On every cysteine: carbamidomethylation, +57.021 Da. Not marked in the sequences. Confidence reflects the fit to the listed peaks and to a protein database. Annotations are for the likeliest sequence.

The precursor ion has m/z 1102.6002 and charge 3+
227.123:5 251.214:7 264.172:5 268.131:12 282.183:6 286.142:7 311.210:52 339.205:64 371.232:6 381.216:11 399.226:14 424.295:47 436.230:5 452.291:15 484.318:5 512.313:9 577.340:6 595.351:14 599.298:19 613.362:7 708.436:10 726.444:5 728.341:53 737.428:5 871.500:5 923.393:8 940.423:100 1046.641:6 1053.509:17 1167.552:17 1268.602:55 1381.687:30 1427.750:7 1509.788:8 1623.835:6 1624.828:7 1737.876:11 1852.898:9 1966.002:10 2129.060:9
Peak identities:
264.172 → b3-H2O
268.131 → int PTS-H2O
282.183 → b3
286.142 → int PTS
311.210 → a4
339.205 → b4
399.226 → int LPTS
424.295 → a5
436.230 → y3
452.291 → b5
512.313 → int PTSLL
599.298 → y4
613.362 → int PTSLLT
728.341 → y5
737.428 → b8
923.393 → y7-NH3
940.423 → y7
1046.641 → b11-H2O
1053.509 → y8
1167.552 → y9
1268.602 → y10
1381.687 → y11
1427.750 → y24++
1509.788 → y12
1623.835 → y13
1624.828 → y13 isotope
1737.876 → y14
1852.898 → y15
1966.002 → y16
2129.060 → y17
Proposed sequence: LPAGLPTSLLTLYLDNNKITNIPDEYFNR
Probability: 0.99
PTMs: none | Formula: C151H237N37O46 | Explained intensity: 89% | Bonds covered: 18 of 28 | Organism: Rattus norvegicus | Observed mass: 3304.779 Da | Residues the ladder does not order: L1-A3, P6-S8, L9-L12, P23-D24, F27-R29

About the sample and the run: The study covers Rattus norvegicus and Cavia porcellus. Digestion was done with trypsin. Run on Q Exactive, fragmented with HCD.